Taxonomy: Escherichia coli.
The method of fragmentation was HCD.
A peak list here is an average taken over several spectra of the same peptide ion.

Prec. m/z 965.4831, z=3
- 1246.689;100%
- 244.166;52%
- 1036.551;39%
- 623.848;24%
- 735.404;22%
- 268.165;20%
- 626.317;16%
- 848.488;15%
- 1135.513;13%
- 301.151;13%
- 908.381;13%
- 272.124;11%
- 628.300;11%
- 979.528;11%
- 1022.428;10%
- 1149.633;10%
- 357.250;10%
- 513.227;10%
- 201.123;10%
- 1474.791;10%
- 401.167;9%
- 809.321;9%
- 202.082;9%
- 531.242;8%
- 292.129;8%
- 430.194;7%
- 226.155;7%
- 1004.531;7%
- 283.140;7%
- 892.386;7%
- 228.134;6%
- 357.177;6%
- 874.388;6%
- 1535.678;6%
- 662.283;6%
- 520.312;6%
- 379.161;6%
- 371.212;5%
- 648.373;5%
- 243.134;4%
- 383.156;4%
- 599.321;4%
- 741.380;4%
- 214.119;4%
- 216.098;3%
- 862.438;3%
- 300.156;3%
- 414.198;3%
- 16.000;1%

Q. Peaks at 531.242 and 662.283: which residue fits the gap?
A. Subtraction gives 131.041, which matches the residue mass of methionine (M) (131.040).

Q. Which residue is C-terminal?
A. K = lysine.

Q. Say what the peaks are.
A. {"y2": 244.166, "y3": 357.250, "y4": 520.312, "y5": 648.373, "y6": 735.404, "y7": 848.488, "y8": 979.528, "y9": 1036.551, "y10": 1149.633, "y11": 1246.689, "y11++": 623.848, "y13": 1474.791, "b2": 202.082, "b3": 301.151, "b4": 430.194, "b5": 531.242, "b6": 662.283, "b7": 809.321, "b8": 908.381, "b9": 1022.428, "b10": 1135.513, "b14": 1535.678, "y2-H2O": 226.155, "b3-H2O": 283.140, "b5-H2O": 513.227, "IS internal": 201.123, "VN internal": 214.119, "SQ internal": 216.098, "NL internal": 228.134, "LE internal": 243.134, "PLG internal": 268.165, "GVD internal": 272.124, "QY internal": 292.129, "LEG internal": 300.156, "NLE internal": 357.177, "SQY internal": 379.161, "EGVD internal": 401.167, "NLEG internal": 414.198, "PLGMIS internal": 599.321}

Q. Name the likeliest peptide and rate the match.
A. NSVETMM(+15.99)VNLEGVDIPLGMISQYLPK [90%]; NSVETM(+15.99)MVNLEGVDIPLGMISQYLPK [5%]

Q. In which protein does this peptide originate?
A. D-tagatose-1,6-bisphosphate aldolase subunit GatZ (gatZ, P0C8J8), residues 360 to 385.

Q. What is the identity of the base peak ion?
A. m/z: 1246.689 | Ion: y11 | Description: the last 11 residues (PLGMISQYLPK), charge 1+

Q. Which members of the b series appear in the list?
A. b2, b3, b4, b5, b6, b7, b8, b9, b10 and b14.

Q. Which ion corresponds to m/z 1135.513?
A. The peak at m/z 1135.513 comes from b10, that is, the first 10 residues (NSVETMMVNL), charge 1+.